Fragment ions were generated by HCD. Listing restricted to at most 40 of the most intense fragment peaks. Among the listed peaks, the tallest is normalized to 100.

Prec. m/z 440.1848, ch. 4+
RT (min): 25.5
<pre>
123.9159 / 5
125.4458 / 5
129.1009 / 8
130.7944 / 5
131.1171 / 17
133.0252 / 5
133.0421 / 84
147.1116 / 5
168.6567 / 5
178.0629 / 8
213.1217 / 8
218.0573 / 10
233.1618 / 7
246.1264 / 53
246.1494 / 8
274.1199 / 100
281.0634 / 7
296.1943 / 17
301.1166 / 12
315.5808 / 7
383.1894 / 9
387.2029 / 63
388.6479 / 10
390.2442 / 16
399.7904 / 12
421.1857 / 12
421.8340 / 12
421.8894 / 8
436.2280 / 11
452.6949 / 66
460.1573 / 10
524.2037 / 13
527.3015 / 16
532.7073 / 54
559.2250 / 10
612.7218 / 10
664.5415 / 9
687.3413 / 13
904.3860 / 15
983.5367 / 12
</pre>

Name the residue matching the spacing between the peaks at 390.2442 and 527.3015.
The spacing of 137.0573 matches histidine (H), whose residue mass is 137.0589.

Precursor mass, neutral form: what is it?
1756.710 Da, obtained as 4 × (m/z − 1.00728).

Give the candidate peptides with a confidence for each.
IC[+57.0215]IFC[+57.0215]C[+57.0215]GC[+57.0215]C[+57.0215]HRSK
Conf.: very strong
Close rivals: none close

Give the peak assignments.
147.1116 y1, 390.2442 y3, 527.3015 y4, 904.3860 y7, 452.6949 y7++, 532.7073 y8++, 612.7218 y9++, 274.1199 b2, 387.2029 b3, 129.1009 y1-H2O, 246.1264 a2, 218.0573 internal C[+57.0215]G, 421.1857 internal C[+57.0215]IF, 133.0421 immonium C(cam)

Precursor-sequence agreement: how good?
m/z calculated: 440.1845. Resulting error: +0.7 ppm.